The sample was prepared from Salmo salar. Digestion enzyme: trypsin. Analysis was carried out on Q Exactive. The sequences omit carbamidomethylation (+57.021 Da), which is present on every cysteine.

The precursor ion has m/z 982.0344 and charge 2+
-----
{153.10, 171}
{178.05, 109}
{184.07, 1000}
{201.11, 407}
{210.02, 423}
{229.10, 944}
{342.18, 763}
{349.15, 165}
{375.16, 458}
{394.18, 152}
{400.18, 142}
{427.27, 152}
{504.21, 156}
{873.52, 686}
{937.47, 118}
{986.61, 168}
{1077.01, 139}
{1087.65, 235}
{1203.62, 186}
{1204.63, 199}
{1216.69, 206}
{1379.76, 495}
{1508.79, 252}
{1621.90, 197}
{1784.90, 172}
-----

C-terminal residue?
R, that is, arginine.

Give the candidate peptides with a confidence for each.
PMLIEYETLPIFELVR
Reliability: confident

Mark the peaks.
mz,ion
201.11,a2+
229.10,b2+
342.18,b3+
873.52,y7+
986.61,y8+
1087.65,y9+
1216.69,y10+
1379.76,y11+
1508.79,y12+
1621.90,y13+

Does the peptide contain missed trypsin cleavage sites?
The peptide contains none.

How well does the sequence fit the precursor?
Calculated m/z: 982.0341; error: +0.3 ppm.

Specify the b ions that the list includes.
b2 and b3.

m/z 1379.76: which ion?
m/z 1379.76 represents y11+, namely the last 11 residues (YETLPIFELVR), charge 1+.